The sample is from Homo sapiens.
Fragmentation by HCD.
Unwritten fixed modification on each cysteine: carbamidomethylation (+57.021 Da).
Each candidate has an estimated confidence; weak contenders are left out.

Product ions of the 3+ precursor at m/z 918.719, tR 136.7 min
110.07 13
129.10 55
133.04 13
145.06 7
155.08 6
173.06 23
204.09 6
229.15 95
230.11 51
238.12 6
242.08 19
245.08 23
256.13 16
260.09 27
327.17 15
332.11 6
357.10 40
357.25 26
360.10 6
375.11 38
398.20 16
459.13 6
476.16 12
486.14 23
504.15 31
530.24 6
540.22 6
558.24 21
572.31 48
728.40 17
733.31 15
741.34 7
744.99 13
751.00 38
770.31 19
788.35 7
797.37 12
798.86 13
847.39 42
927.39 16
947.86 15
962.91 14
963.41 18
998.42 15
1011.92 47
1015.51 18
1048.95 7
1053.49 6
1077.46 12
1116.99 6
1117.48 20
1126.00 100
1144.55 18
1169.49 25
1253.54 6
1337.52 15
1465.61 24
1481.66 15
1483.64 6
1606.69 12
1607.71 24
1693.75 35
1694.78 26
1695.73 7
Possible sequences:
- DGSDEPGTAACPN[+0.9840]GSFHCTNTGYKPL	0.99
Mods: deamidation on N13; Elemental formula: C114H168N32O44S2; Calculated mass: 2753.1334 Da; Bonds covered: 15 of 25; Taxon: Homo sapiens
Assigned peaks: y2 at 229.15; y3 at 357.25; y9 at 1053.49; y13 at 1481.66; y13^2+ at 741.34; y14^2+ at 798.86; y15 at 1693.75; y15^2+ at 847.39; y16^2+ at 927.39; y17^2+ at 962.91; y18^2+ at 998.42; y19^2+ at 1048.95; y20^2+ at 1077.46; y21^2+ at 1126.00; b2 at 173.06; b3 at 260.09; b4 at 375.11; b5 at 504.15; y21-H2O^2+ at 1116.99; y21-NH3^2+ at 1117.48; b3-H2O at 242.08; b4-H2O at 357.10; b5-H2O at 486.14; a2 at 145.06; a5 at 476.16; int PG at 155.08; int GTA at 230.11; int PGT-H2O at 238.12; int DE at 245.08; int PGT at 256.13; int PGTA at 327.17; int SDE at 332.11; int PGTAA at 398.20; H immonium at 110.07; C(cam) immonium at 133.04; y17^2+ 13C at 963.41